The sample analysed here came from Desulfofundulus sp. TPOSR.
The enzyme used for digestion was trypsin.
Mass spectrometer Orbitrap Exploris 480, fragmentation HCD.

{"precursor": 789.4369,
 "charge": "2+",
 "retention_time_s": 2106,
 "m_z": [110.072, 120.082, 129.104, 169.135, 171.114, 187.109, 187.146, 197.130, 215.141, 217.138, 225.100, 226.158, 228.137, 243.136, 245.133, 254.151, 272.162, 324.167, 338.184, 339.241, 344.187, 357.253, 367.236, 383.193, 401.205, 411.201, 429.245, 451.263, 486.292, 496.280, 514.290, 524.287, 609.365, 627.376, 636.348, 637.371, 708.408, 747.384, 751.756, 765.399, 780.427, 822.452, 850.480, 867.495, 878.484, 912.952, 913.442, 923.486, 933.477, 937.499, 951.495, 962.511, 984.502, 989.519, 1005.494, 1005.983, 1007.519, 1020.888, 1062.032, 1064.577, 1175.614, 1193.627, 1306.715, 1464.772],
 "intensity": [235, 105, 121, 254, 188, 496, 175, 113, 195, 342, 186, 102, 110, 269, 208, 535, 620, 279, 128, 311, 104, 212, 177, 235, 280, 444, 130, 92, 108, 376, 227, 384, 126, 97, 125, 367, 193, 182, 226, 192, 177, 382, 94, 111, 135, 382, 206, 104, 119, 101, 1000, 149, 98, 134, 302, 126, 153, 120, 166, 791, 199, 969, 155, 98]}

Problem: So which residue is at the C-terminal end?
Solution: It is alanine (A).

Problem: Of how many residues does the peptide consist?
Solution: Residues: 15.

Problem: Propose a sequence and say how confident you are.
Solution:
1. IGTIEIENALISHPA 99%

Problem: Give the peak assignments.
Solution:
m/z 110.07: immonium H
m/z 171.11: b2+
m/z 187.11: y2+
m/z 187.15: internal TI-CO
m/z 197.13: internal TI-H2O
m/z 215.14: internal TI
m/z 225.10: internal SH
m/z 243.14: internal IE
m/z 254.15: b3-H2O+
m/z 272.16: b3+
m/z 324.17: y3+
m/z 338.18: internal ISH
m/z 344.19: internal TIE
m/z 367.24: b4-H2O+
m/z 401.21: internal GTIE
m/z 411.20: y4+
m/z 486.29: a5+
m/z 496.28: b5-H2O+
m/z 514.29: b5+
m/z 524.29: y5+
m/z 609.37: b6-H2O+
m/z 627.38: b6+
m/z 637.37: y6+
m/z 708.41: y7+
m/z 780.43: p-H2O++
m/z 822.45: y8+
m/z 923.49: b9-H2O+
m/z 933.48: y9-H2O+
m/z 951.50: y9+
m/z 1064.58: y10+
m/z 1175.61: y11-H2O+
m/z 1193.63: y11+
m/z 1306.72: y12+
m/z 1464.77: y14+

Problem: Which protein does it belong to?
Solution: Acetate--CoA ligase (GFC01_15230, A0A6N7IUL5, Desulfofundulus thermobenzoicus), residues 526 to 540; the same sequence is also encoded elsewhere (other genes: 1).

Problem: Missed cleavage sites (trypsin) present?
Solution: None were missed.

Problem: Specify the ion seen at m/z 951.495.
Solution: Identity of m/z 951.495: y9+ - the last 9 residues (ENALISHPA), charge 1+.

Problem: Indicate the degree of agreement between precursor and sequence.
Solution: The m/z should be 789.4303 in theory, so the error is +8.3 ppm.